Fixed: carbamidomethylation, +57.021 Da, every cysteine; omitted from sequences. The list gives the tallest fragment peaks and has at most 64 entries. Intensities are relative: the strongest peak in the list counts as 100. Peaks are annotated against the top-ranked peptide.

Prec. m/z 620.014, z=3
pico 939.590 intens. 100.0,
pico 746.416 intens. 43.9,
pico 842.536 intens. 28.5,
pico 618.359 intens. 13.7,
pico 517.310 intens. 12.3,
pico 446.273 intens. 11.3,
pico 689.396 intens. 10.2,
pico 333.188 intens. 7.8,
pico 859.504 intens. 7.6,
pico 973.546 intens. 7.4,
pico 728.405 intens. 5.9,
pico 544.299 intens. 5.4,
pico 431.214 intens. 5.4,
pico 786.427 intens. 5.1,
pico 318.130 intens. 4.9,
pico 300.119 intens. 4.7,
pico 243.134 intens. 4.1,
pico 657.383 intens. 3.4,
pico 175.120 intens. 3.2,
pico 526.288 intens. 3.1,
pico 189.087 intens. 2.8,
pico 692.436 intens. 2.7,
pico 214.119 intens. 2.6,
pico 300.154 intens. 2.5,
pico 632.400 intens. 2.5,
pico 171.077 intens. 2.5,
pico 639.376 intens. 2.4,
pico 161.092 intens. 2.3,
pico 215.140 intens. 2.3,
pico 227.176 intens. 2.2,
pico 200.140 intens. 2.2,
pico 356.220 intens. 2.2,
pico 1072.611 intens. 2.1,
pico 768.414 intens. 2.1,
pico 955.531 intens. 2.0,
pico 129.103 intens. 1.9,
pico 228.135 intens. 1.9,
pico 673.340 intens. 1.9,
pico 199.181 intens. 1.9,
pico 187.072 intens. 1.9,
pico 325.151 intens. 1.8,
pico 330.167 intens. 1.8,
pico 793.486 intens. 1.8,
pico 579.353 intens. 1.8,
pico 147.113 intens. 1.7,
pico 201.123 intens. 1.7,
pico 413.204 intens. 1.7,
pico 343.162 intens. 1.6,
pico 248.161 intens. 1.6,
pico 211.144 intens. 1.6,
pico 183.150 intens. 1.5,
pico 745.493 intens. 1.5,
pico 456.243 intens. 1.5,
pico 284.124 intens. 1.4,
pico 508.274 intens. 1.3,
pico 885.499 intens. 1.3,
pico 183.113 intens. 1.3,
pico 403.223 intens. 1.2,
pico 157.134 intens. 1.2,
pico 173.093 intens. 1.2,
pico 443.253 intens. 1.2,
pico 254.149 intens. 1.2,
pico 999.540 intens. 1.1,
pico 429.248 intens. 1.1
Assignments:
175.12	y1 +R
333.19	y3 +GT
446.27	y4 +I
517.31	y5 +A
618.36	y6 +T
689.40	y7 +A
746.42	y8 +G
859.50	y9 +L
973.55	y10 +N
1072.61	y11 +V
189.09	b2 +TS
318.13	b3 +E
431.21	b4 +L
544.30	b5 +L
657.38	b6 +L
786.43	b7 +E
885.50	b8 +V
999.54	b9 +N
429.25	y4-17
728.41	y8-18
955.53	y10-18
171.08	b2-18
300.12	b3-18
413.20	b4-18
526.29	b5-18
639.38	b6-18
768.41	b7-18
161.09	a2
403.22	a4
173.09	internal-AT
199.18	internal-LL-28
200.14	internal-NL-28
214.12	internal-VN
215.14	internal-EL-28
227.18	internal-LL
228.14	internal-NL
243.13	internal-EL
325.15	internal-EVN-18
330.17	internal-SEL
343.16	internal-EVN
356.22	internal-ELL
443.25	internal-SELL
456.24	internal-LEVN
Candidate: TSELLLEVNLGATAIGTR, 99%
Mods: none
Elemental formula: C80H140N22O28
Calculated monoisotopic mass: 1857.0207 Da
Matched intensity: 56%
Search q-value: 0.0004
Stretches of unproven order: T1-S2, G16-T17

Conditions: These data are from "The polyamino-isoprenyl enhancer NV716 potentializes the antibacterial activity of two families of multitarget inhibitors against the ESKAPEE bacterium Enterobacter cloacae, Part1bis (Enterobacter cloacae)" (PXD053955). This one is from Enterobacter cloacae. Sample details: strain: ATCC 23355; material: cell lysate; extract: streptavidin enrichment of click-labelled proteins. Proteins were proteolysed with trypsin. Note that the instrument was Q Exactive Plus. Fragments with a clear isotope pattern were recalculated as singly charged ions.